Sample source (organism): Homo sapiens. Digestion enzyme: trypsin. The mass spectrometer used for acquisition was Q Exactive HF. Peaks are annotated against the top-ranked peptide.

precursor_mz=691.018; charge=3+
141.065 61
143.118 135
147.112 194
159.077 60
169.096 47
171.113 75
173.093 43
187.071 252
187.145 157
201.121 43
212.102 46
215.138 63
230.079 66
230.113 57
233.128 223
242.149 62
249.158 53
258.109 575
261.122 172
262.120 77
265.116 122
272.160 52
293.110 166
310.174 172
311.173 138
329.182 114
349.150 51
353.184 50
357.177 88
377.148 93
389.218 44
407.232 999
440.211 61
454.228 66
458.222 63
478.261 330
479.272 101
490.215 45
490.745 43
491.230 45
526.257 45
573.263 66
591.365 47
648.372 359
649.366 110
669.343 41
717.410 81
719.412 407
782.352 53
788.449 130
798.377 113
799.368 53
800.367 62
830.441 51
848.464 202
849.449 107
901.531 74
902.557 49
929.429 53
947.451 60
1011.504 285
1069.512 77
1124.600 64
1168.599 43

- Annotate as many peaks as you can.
  y1 (147.112), y2 (310.174), y3 (407.232), y4 (478.261), y6 (648.372), y7 (719.412), y8 (848.464), y9 (1011.504), y10 (1124.600), b2 (187.071), b3 (258.109), b4 (357.177), b5 (458.222), b9 (800.367), b10 (947.451), y3-H2O (389.218), y8-H2O (830.441), b5-H2O (440.211), b10-H2O (929.429), a2 (159.077), a3 (230.113), a4 (329.182), int(AV-CO) (143.118), int(AP) (169.096), int(AV) (171.113), int(TL-CO) (187.145), int(VT) (201.121), int(TL) (215.138), int(DGG) (230.079), int(PY-CO) (233.128), int(AGL) (242.149), int(PY) (261.122), int(GGF) (262.120), int(AVT) (272.160), int(DGGF) (377.148)

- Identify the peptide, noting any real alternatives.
  ADAVTLDGGFIYEAGLAPYK [99%]

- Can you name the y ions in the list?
  y1, y2, y3, y4, y6, y7, y8, y9 and y10.

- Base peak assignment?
  The ion y3 accounts for m/z 407.232: the last 3 residues (PYK), charge 1+.